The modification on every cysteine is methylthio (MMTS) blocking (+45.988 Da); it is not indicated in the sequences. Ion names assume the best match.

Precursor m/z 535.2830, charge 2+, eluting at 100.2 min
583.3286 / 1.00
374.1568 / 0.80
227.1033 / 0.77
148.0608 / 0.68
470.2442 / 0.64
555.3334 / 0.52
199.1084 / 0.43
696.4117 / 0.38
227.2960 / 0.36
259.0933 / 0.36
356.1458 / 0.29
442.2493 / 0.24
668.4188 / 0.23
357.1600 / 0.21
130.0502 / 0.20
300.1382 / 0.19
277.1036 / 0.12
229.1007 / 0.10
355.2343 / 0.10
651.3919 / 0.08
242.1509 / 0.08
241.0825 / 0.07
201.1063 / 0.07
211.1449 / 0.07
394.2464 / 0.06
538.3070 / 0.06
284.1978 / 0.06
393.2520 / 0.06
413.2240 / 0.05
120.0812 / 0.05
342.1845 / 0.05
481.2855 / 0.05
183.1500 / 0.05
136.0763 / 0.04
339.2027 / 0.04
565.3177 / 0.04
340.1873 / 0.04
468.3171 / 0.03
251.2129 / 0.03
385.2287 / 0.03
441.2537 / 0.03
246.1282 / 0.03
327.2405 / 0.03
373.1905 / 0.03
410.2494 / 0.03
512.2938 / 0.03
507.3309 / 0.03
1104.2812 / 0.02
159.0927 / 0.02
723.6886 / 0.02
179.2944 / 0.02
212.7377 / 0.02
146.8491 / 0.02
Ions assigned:
- y1, 148.0608
- y2, 277.1036
- y3, 374.1568
- b2, 211.1449
- b3, 342.1845
- b4, 413.2240
- b5, 470.2442
- b6, 583.3286
- b7, 696.4117
- y1-H2O, 130.0502
- y2-H2O, 259.0933
- y3-H2O, 356.1458
- b6-H2O, 565.3177
- a2, 183.1500
- a4, 385.2287
- a5, 442.2493
- a6, 555.3334
- a7, 668.4188
- int PE-CO, 199.1084
- int PM-CO, 201.1063
- int PE, 227.1033
- int PM, 229.1007
- int AGL, 242.1509
- int GLL, 284.1978
- int PMA, 300.1382
- int LPE, 340.1873
- int AGLL, 355.2343
- int PMAG, 357.1600
- int MAGL, 373.1905
Candidate peptides:
* IPMAGLLPEE: 99%
Elemental formula: C48H80N10O15S; Intensity explained: 87%; Backbone bonds with an ion: 8 of 9; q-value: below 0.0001

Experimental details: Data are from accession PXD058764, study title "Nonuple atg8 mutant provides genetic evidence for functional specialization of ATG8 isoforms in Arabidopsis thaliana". Sampled organism(s): Arabidopsis thaliana. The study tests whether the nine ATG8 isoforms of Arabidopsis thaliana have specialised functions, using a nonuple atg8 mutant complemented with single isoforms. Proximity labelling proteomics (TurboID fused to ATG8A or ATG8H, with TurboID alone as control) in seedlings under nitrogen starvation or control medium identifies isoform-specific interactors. Seedlings in ½ MS or nitrogen-free ½ MS overnight, 50 µM biotin 1 h; streptavidin pull-down, on-bead trypsin digestion; nanoLC C18 120 min gradient, Orbitrap Exploris 480 DDA with FAIMS (CV −45/−60/−75 V). Conditions of this sample: strain: Col-0; material: seedlings, 7-day-old; extract: streptavidin pull-down of biotinylated proteins, on-bead trypsin digest. Digestion of the proteins employed trypsin. Recorded with HCD fragmentation (instrument: Orbitrap Exploris 480).